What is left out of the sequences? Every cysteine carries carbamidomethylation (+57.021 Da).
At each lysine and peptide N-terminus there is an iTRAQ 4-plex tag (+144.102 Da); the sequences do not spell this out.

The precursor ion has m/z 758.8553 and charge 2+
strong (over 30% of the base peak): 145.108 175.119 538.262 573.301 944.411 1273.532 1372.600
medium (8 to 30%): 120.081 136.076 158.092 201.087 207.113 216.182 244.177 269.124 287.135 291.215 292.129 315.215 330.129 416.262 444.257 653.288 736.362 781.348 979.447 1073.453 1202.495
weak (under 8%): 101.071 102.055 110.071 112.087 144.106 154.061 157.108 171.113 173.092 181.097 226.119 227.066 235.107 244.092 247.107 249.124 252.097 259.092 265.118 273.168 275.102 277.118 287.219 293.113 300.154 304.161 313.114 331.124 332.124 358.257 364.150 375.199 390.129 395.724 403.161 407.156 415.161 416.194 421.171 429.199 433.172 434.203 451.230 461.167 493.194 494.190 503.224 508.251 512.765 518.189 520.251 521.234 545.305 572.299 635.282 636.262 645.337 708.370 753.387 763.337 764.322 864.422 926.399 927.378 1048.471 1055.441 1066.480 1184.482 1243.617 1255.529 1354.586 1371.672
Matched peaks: 538.262 (y4) | 175.119 (y1) | 145.108 (whole tag) | 1273.532 (y10) | 573.301 (b4) | 944.411 (y7) | 444.257 (b3) | 244.177 (b1) | 1073.453 (y8) | 216.182 (a1) | 1202.495 (y9) | 120.081 (Imm-F) | 136.076 (Imm-Y) | 736.362 (b5) | 653.288 (y5) | 781.348 (y6) | 287.135 (y2-NH3) | 416.262 (a3) | 330.129 (int AEE) | 315.215 (b2) | 158.092 (y1-NH3) | 201.087 (int AE) | 979.447 (b7) | 207.113 (int SF-CO) | 292.129 (int YQ) | 764.322 (y6-NH3) | 451.230 (y3) | 407.156 (int YQD) | 304.161 (y2) | 434.203 (y3-NH3) | 235.107 (int SF) | 1055.441 (y8-H2O) | 403.161 (int EYQ-H2O) | 520.251 (y4-H2O) | 277.118 (int FE) | 244.092 (int QD) | 521.234 (y4-NH3) | 545.305 (a4) | 1184.482 (y9-H2O) | 864.422 (b6) | 112.087 (Imm-R-NH3) | 636.262 (y5-NH3) | 249.124 (int FE-CO) | 259.092 (int EE) | 275.102 (int EY-H2O) | 313.114 (int QDS-H2O) | 708.370 (a5) | 1255.529 (y10-H2O) | 287.219 (a2) | 493.194 (int AEEY) | 173.092 (int AE-CO) | 331.124 (int QDS) | 927.378 (y7-NH3) | 1048.471 (b8-H2O) | 421.171 (int EYQ) | 102.055 (Imm-E) | 157.108 (y1-H2O) | 101.071 (Imm-Q) | 494.190 (int YQDS) | 364.150 (int SFE) | 265.118 (int EY-CO) | 293.113 (int EY) | 926.399 (y7-H2O) | 1066.480 (b8) | 635.282 (y5-H2O) | 763.337 (y6-H2O)
Interpretation: VAEEYQDSFER (0.99)
Calculated mass: 1515.6963 Da; Error: -0.2 ppm; Explained intensity: 84%; Source protein: Dynein axonemal heavy chain 17 (Dnah17, Q69Z23); Taxon: Mus musculus; Observed mass: 1515.696 Da; Order not fixed by the main ion series: none

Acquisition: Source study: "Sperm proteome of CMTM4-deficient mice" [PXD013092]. Sample from Mus musculus. Conditions of this sample: material: sperm; itraq mix: Cmtm4 knockout and wild type. Cleaved with trypsin. Data acquired on Q Exactive.